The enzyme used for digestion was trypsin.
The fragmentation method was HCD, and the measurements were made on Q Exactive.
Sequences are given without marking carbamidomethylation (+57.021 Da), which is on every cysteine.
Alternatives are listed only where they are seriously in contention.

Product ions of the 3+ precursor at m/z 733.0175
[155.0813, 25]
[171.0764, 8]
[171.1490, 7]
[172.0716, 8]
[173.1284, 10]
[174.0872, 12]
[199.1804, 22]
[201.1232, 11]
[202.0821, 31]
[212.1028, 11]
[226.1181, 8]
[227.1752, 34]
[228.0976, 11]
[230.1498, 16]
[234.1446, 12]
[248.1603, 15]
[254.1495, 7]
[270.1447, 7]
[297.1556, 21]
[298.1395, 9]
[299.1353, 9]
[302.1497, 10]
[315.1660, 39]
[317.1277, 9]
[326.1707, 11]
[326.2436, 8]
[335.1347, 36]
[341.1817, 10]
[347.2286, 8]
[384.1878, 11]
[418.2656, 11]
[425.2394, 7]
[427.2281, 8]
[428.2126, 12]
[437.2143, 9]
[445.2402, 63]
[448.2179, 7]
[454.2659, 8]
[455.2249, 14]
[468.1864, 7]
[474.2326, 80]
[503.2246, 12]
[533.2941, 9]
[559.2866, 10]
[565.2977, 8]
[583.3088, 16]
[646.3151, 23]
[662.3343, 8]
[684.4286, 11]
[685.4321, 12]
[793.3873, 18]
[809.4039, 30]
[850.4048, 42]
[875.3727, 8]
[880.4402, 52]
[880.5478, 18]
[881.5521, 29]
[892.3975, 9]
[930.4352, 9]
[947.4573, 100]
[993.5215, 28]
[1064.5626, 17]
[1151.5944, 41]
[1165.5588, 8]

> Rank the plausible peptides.
NGYLQCGVSTGLPGFSNPNSK (very high, 99%)

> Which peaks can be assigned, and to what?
{"172.0716": "b2", "234.1446": "y2", "299.1353": "internal-SNP", "302.1497": "internal-PGF", "317.1277": "b3-H2O", "335.1347": "b3", "427.2281": "y4-H2O", "428.2126": "y4-NH3", "445.2402": "y4", "448.2179": "b4", "474.2326": "y9 2+", "503.2246": "internal-PGFSN", "559.2866": "y5", "646.3151": "y6", "793.3873": "y7", "850.4048": "y8", "875.3727": "b8-NH3", "892.3975": "b8", "930.4352": "y9-NH3", "947.4573": "y9"}

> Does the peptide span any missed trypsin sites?
Missed cleavages: none.